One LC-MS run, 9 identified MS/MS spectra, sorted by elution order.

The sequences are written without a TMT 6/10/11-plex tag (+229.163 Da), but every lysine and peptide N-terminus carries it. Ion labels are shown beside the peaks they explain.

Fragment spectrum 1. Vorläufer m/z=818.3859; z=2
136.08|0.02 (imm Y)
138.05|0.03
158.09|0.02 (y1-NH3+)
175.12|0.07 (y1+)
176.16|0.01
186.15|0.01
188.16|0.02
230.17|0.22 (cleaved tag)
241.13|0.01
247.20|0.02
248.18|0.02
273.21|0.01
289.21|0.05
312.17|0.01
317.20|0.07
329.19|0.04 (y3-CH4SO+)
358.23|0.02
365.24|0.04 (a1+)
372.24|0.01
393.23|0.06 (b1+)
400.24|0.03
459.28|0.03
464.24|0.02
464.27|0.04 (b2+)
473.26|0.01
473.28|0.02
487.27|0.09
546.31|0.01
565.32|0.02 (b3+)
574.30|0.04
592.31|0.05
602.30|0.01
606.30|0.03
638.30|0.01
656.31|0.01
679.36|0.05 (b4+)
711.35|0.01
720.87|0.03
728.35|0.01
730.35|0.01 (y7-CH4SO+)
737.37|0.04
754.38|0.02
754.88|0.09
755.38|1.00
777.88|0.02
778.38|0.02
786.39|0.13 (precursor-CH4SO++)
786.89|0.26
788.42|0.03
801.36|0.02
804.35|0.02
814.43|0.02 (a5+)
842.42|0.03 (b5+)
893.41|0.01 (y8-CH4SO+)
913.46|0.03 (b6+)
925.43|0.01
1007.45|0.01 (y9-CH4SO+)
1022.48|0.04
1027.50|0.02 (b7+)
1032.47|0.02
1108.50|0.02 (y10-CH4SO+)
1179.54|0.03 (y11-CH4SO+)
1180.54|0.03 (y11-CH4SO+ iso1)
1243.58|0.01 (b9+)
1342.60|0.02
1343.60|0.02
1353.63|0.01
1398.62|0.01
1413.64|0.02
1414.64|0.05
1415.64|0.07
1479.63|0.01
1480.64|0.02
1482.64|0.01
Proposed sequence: YATNYANSEAM(+15.99)R (strong)
Mods: oxidation on M11; Error: +0.7 ppm; Intensity explained: 27%; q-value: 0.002; Source protein: Trans-1,2-dihydrobenzene-1,2-diol dehydrogenase (Dmel\CG3609, Q9VQB4); Protein positions: 276-287; Neutral mass: 1634.757 Da

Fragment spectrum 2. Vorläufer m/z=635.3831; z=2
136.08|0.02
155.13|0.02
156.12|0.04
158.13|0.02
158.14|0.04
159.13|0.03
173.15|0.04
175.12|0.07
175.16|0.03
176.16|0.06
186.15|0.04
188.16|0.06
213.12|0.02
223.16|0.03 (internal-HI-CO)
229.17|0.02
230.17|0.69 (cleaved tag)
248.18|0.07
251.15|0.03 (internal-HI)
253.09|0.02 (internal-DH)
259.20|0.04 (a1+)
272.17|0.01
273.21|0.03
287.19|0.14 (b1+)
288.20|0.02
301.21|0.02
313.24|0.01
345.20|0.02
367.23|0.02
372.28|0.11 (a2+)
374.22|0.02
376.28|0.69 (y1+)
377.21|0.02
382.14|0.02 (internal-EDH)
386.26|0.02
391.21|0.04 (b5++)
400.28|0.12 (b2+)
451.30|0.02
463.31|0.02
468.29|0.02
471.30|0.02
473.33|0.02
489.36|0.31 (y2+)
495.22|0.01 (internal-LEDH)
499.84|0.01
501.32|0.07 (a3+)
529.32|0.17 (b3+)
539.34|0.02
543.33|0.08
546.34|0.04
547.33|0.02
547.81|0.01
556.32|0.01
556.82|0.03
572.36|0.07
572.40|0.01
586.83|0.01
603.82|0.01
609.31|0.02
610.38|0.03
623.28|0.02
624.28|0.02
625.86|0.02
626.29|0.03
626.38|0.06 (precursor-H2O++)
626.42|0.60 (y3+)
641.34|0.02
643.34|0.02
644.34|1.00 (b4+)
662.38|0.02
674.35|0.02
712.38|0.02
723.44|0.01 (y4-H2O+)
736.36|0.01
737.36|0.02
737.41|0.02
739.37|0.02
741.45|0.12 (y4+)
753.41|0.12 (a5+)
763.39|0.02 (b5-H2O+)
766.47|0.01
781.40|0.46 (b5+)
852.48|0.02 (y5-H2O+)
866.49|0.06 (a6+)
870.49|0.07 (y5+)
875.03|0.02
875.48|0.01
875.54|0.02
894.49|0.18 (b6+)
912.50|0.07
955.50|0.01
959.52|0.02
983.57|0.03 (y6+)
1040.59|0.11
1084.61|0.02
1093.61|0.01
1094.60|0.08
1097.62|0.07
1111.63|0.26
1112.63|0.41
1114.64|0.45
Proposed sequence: GLEDHIK (very strong)
Mods: only the fixed ones; Error: +1.7 ppm; Intensity explained: 63%; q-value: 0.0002; Neutral mass: 1268.752 Da

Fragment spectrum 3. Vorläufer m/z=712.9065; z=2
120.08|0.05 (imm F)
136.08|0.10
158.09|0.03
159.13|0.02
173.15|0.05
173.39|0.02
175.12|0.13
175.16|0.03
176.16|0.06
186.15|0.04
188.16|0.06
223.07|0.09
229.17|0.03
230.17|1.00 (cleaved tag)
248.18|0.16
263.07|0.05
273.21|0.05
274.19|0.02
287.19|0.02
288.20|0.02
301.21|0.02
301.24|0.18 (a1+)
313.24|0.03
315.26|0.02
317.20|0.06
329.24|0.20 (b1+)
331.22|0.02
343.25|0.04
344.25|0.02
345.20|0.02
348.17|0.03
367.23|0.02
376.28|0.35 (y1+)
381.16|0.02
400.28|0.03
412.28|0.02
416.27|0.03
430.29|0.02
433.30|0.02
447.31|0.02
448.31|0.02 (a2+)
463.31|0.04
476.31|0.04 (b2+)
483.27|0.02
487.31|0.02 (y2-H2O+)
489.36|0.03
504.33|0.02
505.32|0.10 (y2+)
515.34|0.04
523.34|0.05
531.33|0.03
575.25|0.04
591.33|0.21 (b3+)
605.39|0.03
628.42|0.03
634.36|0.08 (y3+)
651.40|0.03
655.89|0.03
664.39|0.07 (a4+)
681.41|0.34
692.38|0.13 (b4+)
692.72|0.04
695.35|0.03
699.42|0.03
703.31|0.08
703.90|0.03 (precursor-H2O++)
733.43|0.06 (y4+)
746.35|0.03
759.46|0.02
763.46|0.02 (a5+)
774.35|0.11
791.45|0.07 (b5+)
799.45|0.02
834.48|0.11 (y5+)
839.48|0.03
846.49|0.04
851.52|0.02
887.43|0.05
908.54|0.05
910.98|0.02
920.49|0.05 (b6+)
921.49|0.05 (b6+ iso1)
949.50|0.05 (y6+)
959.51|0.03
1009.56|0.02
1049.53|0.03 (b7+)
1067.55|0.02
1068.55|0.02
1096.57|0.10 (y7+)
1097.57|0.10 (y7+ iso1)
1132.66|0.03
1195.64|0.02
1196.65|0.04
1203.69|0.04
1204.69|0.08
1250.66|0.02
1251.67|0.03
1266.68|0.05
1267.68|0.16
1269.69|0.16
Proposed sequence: VFDTVEEK (very strong)
Mods: only the fixed ones; Error: +1.4 ppm; Intensity explained: 48%; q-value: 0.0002; Neutral mass: 1423.798 Da

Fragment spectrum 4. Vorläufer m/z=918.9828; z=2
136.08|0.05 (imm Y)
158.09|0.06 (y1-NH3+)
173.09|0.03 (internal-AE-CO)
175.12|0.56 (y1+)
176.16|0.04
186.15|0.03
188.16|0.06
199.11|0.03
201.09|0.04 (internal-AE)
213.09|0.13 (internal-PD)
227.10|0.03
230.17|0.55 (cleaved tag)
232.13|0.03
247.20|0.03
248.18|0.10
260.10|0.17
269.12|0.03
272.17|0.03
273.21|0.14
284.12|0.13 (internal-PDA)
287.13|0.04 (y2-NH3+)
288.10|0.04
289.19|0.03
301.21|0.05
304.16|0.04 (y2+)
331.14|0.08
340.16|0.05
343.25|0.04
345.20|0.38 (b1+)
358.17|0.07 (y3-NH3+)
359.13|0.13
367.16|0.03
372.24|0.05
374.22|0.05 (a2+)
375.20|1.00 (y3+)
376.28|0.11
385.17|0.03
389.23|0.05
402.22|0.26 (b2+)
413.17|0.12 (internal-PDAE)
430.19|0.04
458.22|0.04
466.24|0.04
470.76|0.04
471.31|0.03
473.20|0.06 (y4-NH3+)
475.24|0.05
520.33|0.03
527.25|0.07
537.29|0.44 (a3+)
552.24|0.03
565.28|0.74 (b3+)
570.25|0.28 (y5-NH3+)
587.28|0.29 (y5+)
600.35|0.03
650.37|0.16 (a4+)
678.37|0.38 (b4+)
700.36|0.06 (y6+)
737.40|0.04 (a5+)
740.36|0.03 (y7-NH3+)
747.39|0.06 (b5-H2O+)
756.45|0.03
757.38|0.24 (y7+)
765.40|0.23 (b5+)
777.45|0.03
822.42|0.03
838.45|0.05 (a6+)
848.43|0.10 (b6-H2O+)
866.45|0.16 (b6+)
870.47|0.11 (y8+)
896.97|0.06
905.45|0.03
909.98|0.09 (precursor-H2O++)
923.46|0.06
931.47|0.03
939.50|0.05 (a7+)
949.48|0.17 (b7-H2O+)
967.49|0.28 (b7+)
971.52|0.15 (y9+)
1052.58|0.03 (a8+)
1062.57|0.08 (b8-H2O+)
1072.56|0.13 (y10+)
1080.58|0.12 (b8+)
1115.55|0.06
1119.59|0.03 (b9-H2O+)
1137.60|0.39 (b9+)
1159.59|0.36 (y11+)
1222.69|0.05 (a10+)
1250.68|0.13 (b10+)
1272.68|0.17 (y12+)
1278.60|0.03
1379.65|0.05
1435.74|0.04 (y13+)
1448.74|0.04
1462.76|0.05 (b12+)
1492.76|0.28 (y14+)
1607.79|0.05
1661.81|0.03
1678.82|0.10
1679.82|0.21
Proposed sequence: DGYISTTIGLPDAER (very strong)
Mods: only the fixed ones; Error: +2.3 ppm; Intensity explained: 78%; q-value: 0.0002; Source protein: Cytochrome P450 4e2 (Cyp4e2, Q27606); Protein positions: 478-492; Neutral mass: 1835.951 Da

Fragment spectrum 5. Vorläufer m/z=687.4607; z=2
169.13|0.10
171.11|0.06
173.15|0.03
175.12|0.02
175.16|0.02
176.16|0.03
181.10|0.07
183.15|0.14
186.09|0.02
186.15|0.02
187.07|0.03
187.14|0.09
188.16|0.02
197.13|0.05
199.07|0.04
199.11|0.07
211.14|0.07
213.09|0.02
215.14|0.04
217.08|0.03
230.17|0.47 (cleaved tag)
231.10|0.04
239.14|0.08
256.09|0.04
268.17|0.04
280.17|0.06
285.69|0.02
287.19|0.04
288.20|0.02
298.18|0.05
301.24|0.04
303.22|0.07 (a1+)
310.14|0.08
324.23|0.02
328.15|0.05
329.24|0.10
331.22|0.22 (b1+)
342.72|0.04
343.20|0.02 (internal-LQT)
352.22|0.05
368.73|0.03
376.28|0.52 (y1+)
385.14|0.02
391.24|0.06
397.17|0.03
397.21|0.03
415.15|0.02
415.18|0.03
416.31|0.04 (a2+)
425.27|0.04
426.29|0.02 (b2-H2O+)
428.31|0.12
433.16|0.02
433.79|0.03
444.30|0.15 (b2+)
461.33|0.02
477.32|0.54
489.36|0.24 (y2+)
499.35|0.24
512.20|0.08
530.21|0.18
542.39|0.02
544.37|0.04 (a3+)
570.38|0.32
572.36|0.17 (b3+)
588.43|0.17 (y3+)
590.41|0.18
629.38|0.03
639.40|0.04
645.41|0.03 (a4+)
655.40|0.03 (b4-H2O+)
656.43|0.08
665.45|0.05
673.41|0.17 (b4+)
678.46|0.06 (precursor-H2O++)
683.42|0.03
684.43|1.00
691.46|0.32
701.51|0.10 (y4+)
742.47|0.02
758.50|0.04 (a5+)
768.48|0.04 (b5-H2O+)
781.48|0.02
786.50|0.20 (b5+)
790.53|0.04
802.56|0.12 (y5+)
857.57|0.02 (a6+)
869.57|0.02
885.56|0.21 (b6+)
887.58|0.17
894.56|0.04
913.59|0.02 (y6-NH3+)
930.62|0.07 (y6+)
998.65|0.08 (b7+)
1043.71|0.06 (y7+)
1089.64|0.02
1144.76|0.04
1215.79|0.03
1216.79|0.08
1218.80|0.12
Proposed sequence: TLQTLVIK (very strong)
Mods: only the fixed ones; Error: +0.7 ppm; Intensity explained: 36%; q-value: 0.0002; Neutral mass: 1372.907 Da

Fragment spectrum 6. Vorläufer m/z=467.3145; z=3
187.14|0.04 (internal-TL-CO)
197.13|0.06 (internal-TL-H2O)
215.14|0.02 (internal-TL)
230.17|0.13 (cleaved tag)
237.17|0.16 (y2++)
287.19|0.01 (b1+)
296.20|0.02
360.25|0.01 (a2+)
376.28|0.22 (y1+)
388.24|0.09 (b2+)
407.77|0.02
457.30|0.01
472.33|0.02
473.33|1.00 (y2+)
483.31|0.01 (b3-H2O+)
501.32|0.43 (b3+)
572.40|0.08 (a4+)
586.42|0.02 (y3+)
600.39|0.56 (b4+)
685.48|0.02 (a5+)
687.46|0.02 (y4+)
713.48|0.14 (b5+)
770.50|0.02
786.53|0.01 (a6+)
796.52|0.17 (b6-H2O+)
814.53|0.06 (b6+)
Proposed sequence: GTLVITIPK (very strong)
Mods: only the fixed ones; Error: +0.1 ppm; Intensity explained: 97%; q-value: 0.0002; Neutral mass: 1398.922 Da

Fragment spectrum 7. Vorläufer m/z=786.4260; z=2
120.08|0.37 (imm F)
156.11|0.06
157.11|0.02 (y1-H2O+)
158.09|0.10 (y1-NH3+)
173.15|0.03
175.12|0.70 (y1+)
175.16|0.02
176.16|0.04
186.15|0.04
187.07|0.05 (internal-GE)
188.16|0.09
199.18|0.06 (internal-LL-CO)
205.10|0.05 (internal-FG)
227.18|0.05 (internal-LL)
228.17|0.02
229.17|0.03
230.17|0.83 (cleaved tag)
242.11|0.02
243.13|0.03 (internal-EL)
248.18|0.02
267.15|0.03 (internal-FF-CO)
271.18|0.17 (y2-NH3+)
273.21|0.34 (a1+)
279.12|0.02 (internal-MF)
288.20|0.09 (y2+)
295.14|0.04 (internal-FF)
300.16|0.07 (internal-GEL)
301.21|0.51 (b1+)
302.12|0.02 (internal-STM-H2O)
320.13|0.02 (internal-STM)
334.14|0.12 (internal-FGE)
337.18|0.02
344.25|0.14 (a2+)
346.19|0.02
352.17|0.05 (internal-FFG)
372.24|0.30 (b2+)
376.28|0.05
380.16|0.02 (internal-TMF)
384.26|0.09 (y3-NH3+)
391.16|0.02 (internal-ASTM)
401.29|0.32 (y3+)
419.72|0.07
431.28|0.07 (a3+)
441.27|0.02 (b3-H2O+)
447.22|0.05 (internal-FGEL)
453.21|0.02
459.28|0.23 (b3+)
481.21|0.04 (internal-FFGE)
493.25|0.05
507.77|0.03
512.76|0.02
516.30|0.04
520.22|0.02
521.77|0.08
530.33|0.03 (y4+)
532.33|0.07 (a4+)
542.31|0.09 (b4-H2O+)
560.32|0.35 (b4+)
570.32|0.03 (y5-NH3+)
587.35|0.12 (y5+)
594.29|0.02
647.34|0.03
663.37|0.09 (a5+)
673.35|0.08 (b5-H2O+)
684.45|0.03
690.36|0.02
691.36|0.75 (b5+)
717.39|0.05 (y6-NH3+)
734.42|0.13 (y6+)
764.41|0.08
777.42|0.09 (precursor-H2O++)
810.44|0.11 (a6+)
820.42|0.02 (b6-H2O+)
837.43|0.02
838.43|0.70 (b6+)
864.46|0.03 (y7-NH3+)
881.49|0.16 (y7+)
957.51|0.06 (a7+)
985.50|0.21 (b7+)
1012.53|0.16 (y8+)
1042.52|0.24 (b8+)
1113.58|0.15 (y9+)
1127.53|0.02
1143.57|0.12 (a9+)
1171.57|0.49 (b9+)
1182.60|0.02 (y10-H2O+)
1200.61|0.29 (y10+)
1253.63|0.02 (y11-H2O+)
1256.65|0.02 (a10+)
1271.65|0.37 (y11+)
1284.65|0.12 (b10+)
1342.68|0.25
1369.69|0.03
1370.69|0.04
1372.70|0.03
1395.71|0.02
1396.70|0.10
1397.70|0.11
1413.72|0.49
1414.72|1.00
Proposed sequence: AASTMFFGELLR (very strong)
Mods: only the fixed ones; Error: -0.4 ppm; Intensity explained: 77%; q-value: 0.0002; Source protein: NADH dehydrogenase (ubiquinone) 23 kDa subunit (ND-23, Q9VF27); Protein positions: 62-73; Neutral mass: 1570.837 Da

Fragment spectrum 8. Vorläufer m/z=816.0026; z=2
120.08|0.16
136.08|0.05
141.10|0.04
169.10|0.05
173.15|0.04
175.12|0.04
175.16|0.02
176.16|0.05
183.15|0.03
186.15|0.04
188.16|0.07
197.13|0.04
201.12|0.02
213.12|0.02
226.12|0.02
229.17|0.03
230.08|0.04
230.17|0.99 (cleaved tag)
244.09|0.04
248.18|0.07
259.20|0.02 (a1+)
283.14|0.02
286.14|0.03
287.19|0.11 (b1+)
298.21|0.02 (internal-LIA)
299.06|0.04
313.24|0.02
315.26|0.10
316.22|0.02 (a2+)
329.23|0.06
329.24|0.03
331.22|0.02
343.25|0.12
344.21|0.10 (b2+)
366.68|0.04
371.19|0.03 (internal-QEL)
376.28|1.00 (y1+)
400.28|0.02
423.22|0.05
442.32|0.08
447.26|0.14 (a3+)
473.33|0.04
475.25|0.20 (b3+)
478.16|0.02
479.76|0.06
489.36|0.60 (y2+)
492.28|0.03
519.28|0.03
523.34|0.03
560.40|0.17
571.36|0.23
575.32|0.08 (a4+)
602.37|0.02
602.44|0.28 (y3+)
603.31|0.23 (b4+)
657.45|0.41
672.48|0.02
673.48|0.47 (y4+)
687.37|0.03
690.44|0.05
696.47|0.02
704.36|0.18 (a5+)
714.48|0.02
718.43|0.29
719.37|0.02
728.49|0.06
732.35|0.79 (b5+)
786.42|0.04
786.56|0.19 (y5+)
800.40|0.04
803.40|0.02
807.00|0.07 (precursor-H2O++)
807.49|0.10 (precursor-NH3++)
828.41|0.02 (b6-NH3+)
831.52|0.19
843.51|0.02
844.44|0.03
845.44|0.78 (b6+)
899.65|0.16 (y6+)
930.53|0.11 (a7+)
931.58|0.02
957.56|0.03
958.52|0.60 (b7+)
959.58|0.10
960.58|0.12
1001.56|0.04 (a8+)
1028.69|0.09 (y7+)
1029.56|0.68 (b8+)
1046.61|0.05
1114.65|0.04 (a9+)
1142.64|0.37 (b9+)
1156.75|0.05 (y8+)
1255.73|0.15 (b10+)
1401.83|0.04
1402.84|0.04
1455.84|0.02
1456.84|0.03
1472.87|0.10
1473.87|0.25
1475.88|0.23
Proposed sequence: GGMQELIALIK (very strong)
Mods: only the fixed ones; Error: +0.8 ppm; Intensity explained: 66%; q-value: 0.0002; Source protein: Replication factor C subunit 1 (Gnf1, P35600); Protein positions: 567-577; Neutral mass: 1629.991 Da

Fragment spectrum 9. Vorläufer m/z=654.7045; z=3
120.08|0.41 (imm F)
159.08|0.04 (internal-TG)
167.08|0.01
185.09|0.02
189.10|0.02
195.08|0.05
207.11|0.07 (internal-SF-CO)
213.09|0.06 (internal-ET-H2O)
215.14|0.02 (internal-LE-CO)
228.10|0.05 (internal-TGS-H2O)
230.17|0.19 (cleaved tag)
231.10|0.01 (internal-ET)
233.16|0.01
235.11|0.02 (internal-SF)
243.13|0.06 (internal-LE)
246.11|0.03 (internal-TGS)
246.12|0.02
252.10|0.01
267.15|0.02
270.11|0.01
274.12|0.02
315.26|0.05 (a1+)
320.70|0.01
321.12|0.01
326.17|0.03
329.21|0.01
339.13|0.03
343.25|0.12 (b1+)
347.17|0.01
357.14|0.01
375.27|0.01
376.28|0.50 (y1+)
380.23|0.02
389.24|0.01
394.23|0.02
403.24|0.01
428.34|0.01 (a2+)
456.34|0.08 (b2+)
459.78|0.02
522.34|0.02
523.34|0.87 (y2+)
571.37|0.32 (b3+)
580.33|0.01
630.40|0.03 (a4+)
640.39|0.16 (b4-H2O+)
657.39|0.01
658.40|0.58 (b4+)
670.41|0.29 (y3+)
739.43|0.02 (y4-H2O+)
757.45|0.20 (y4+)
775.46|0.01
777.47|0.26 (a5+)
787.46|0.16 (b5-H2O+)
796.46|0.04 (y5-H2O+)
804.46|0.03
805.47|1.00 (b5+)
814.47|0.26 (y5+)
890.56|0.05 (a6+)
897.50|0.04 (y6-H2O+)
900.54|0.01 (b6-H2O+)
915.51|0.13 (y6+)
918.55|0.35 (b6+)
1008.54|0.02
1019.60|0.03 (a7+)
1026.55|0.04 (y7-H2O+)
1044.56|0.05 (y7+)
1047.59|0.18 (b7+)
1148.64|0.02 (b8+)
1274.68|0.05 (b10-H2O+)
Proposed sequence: IIDSFLETGSFFK (very strong)
Mods: only the fixed ones; Error: +0.1 ppm; Intensity explained: 93%; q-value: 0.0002; Source protein: 1-Acylglycerol-3-phosphate O-acyltransferase 3, isoform E (Agpat3, D5AEK7); Protein positions: 299-311; Neutral mass: 1961.092 Da

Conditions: The analysed material came from Drosophila melanogaster. The digesting enzyme was trypsin. Spectra were acquired by HCD fragmentation; the instrument was Orbitrap Fusion.